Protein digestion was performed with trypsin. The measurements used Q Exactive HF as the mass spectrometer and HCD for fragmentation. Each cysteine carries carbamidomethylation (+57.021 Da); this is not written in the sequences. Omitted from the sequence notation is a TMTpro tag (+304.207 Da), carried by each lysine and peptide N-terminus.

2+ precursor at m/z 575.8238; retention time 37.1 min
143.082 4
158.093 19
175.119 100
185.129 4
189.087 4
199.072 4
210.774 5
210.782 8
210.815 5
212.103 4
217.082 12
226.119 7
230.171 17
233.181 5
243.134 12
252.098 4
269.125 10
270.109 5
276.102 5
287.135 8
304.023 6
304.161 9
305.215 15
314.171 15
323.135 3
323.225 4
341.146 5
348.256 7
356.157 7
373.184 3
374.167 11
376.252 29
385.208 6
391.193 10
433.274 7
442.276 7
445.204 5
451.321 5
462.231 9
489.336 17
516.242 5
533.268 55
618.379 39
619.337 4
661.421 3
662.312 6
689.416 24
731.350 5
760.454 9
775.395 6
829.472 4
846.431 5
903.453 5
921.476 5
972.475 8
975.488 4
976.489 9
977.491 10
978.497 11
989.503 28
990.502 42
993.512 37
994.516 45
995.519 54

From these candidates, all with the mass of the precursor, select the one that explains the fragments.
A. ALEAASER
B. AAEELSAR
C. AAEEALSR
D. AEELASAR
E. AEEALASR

Answer: A
A count of matched b and y ions gives 12 for A, 3 for B, 3 for C, 3 for D and 3 for E.

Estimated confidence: 0.99
Peak identities:
* 175.119 = y_1
* 304.161 = y_2
* 391.193 = y_3
* 462.231 = y_4
* 533.268 = y_5
* 662.312 = y_6
* 775.395 = y_7
* 376.252 = b_1
* 489.336 = b_2
* 618.379 = b_3
* 689.416 = b_4
* 760.454 = b_5
* 158.093 = y_1-NH3
* 287.135 = y_2-NH3
* 373.184 = y_3-H2O
* 374.167 = y_3-NH3
* 445.204 = y_4-NH3
* 516.242 = y_5-NH3
* 829.472 = b_6-H2O
* 348.256 = a_1
* 661.421 = a_4
* 143.082 = int(AA)
* 189.087 = int(SE-CO)
* 199.072 = int(SE-H2O)
* 217.082 = int(SE)
* 243.134 = int(LE)
* 314.171 = int(LEA)
* 385.208 = int(LEAA)
* 305.215 = tag ion